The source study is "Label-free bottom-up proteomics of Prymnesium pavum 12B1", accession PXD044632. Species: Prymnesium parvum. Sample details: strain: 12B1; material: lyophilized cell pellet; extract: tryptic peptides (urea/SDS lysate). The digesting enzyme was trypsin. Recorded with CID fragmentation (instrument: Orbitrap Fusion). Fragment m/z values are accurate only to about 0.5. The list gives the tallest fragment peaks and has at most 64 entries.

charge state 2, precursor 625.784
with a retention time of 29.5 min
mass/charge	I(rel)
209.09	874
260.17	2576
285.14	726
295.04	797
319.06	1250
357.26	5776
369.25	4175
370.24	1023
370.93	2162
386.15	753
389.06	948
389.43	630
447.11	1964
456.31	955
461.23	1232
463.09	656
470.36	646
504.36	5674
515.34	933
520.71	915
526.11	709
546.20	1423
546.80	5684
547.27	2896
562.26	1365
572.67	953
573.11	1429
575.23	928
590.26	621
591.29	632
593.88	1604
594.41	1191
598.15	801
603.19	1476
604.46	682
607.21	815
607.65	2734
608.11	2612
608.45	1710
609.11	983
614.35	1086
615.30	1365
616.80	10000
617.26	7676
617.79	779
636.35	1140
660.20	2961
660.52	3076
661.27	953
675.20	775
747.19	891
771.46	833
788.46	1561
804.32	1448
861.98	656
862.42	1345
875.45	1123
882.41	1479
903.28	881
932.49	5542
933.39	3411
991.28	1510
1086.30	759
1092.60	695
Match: TGC(+57.02)GSQGVDEIK
Conf.: secure
Explained intensity: 44%
Backbone bonds with an ion: 10 of 11
Source protein: cGMP-dependent protein kinase (AB1Y20_020340, A0AB34JUU7)
Location: 883-894
Ions assigned: y2 = 260.17, b3 = 319.06, y3 = 389.06, b5 = 463.09, y4 = 504.36, y10++ = 546.80, b6-H2O = 573.11, y11++ = 575.23, b6 = 591.29, y5 = 603.19, p-H2O++ = 616.80, y6 = 660.52, b8 = 747.19, y7-NH3 = 771.46, y7 = 788.46, b9 = 862.42, y8 = 875.45, y9 = 932.49, y9 isotope = 933.39, b10 = 991.28, b11-H2O = 1086.30, y10 = 1092.60